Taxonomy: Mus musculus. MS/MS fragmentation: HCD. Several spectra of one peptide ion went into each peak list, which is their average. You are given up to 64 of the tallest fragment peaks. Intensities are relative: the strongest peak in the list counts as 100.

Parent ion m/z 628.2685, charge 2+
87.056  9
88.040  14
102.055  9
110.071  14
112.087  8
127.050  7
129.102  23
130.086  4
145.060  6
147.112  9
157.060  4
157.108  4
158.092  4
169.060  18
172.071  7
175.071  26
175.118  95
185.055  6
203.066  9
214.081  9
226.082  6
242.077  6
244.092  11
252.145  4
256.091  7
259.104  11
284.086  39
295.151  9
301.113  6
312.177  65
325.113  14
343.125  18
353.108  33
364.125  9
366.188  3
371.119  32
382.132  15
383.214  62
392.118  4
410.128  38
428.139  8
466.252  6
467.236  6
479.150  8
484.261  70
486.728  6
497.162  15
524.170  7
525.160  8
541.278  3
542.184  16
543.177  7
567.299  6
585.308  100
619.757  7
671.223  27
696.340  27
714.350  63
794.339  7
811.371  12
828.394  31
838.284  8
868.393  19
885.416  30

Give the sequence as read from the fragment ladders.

From precursor m/z 628.2685 and charge 2+, the neutral mass comes to 1254.522 Da.

y-ion series, C-terminus onward, starting at 19.018 (water plus a proton):
y1 175.118: +156.100 = R
y2 312.177: +137.059 = H
y3 383.214: +71.037 = A
y4 484.261: +101.047 = T
y5 585.308: +101.047 = T
y6 714.350: +129.042 = E
y7 828.394: +114.044 = N
y8 885.416: +57.022 = G
Step from the final y ion to the whole peptide (MH+): 370.11 = an unresolved gap

The b-ion series, read from the N-terminus, with a start of 1.007 (one proton):
b? 169.060: +168.053 = an unresolved gap
b? 284.086: +115.026 = D
b? 371.119: +87.033 = S
b? 428.139: +57.020 = G
b? 542.184: +114.045 = N
b? 671.223: +129.039 = E

Sequence with mass gaps: [gap 168.053]DSGNETTAHR.

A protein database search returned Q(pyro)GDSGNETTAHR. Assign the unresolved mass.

168.053 Da is Q(pyro)G, whose residues add up to 168.053.
Calculated mass 1254.523 Da; observed 1254.522 Da.

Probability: 99%
Assigned peaks: 87.06 N immonium, 88.04 D immonium, 102.06 E immonium, 110.07 H immonium, 112.09 R-NH3 immonium, 127.05 internal SG-H2O, 145.06 internal SG, 157.11 y1-H2O, 158.09 y1-NH3, 169.06 b2, 172.07 internal GN, 175.07 internal DS-CO, 175.12 y1, 185.06 internal DS-H2O, 203.07 internal DS, 226.08 internal NE-H2O, 244.09 internal NE, 256.09 a3, 259.10 internal SGN, 284.09 b3, 295.15 y2-NH3, 301.11 internal GNE, 312.18 y2, 343.13 a4, 353.11 b4-H2O, 366.19 y3-NH3, 371.12 b4, 383.21 y3, 410.13 b5-H2O, 428.14 b5, 466.25 y4-H2O, 467.24 y4-NH3, 484.26 y4, 486.73 y9++, 524.17 b6-H2O, 525.16 b6-NH3, 542.18 b6, 567.30 y5-H2O, 585.31 y5, 619.76 precursor-NH3++, 671.22 b7, 696.34 y6-H2O, 714.35 y6, 811.37 y7-NH3, 828.39 y7, 868.39 y8-NH3, 885.42 y8